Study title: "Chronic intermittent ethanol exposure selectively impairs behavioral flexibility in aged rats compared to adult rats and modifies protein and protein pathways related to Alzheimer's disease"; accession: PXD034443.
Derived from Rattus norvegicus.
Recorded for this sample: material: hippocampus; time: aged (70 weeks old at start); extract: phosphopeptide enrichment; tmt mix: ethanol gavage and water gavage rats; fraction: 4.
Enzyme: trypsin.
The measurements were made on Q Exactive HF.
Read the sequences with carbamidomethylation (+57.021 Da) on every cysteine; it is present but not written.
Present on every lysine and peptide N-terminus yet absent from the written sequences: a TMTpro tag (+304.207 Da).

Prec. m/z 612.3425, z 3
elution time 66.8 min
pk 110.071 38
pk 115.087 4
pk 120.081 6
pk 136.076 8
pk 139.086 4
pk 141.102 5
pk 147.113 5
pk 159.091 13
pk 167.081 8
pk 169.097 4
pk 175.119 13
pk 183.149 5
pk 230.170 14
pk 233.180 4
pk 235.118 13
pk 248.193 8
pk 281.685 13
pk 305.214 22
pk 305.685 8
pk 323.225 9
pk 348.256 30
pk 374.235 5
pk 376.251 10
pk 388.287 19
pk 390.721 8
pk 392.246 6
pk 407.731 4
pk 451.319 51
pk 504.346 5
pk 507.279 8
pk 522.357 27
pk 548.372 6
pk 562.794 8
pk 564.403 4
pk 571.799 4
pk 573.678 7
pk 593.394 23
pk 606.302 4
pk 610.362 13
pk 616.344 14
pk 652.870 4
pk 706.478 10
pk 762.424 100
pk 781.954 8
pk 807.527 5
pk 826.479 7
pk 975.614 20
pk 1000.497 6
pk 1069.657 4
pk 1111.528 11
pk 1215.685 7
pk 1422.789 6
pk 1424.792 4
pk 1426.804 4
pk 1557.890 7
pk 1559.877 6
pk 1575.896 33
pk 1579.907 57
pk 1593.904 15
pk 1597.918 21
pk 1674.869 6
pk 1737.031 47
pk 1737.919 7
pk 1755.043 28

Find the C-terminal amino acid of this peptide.
K (lysine).

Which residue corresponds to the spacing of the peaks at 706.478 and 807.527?
Between the peaks lies a gap of 101.049, matching threonine (T), for which the residue mass is 101.048.

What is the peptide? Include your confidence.
TRMS(ph)PATIAAK
Assignment confidence: 98%

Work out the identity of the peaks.
451.319 [y1]; 522.357 [y2]; 593.394 [y3]; 706.478 [y4]; 807.527 [y5]; 975.614 [y7]; 281.685 [b2²⁺]; 504.346 [y2-H2O]; 762.424 [b4-H3PO4]; 1111.528 [b7-H2O]; 1215.685 [b9-H3PO4]; 305.214 [whole tag]